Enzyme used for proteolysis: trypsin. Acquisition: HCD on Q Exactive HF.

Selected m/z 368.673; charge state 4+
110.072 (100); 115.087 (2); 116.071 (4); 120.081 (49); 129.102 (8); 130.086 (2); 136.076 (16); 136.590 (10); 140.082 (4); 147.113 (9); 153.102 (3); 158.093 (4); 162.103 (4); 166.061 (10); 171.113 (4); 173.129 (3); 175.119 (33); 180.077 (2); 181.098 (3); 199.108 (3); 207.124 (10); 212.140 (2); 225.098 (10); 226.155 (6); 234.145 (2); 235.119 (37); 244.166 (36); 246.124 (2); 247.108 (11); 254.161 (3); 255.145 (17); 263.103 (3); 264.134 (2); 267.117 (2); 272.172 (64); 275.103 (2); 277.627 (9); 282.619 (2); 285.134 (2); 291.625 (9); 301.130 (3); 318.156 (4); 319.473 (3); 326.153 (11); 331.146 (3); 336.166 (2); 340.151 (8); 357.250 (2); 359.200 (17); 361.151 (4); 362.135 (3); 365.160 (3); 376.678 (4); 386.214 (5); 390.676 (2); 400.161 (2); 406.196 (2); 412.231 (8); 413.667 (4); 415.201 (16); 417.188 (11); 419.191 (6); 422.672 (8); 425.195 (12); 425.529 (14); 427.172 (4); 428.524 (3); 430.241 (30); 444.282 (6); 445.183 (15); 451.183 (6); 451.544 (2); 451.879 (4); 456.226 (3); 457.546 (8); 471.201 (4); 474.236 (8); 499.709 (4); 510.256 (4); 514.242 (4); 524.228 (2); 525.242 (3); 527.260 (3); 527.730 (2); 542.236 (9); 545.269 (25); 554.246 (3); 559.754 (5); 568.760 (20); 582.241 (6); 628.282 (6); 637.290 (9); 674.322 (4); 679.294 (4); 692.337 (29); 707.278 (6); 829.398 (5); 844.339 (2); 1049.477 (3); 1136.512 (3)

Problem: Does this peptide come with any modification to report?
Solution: No modification to report.

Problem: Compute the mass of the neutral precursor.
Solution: The neutral mass is 1470.663 Da, from (m/z − 1.00728) × 4.

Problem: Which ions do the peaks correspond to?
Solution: y1 at 175.119 | y2 at 272.172 | y2++ at 136.590 | y4 at 430.241 | y5 at 545.269 | y6 at 692.337 | y7 at 829.398 | y7++ at 415.201 | y9 at 1049.477 | y9++ at 525.242 | y10 at 1136.512 | y10++ at 568.760 | y11++ at 637.290 | y11+++ at 425.195 | y12+++ at 457.546 | b2 at 199.108 | b3 at 336.166 | b7++ at 390.676 | y1-NH3 at 158.093 | y2-H2O at 254.161 | y2-NH3 at 255.145 | y4-H2O at 412.231 | y5-H2O at 527.260 | y5-H2O++ at 264.134 | y6-H2O at 674.322 | y7-H2O++ at 406.196 | y10-H2O++ at 559.754 | y11-H2O++ at 628.282 | b2-H2O at 181.098 | b3-H2O at 318.156 | a2 at 171.113 | internal-PH-CO at 207.124 | internal-HS at 225.098 | internal-PH at 235.119 | internal-FD at 263.103 | internal-HF at 285.134 | internal-YH at 301.130 | internal-HFD at 400.161 | internal-HSGY at 445.183 | internal-PHSGY at 542.236 | internal-PHSGYH at 679.294 | immonium H at 110.072 | immonium F at 120.081 | immonium Y at 136.076 | y11+++ isotope at 425.529

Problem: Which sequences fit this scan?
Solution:
#1 TPHSGYHFDGTPR (prob. 0.99)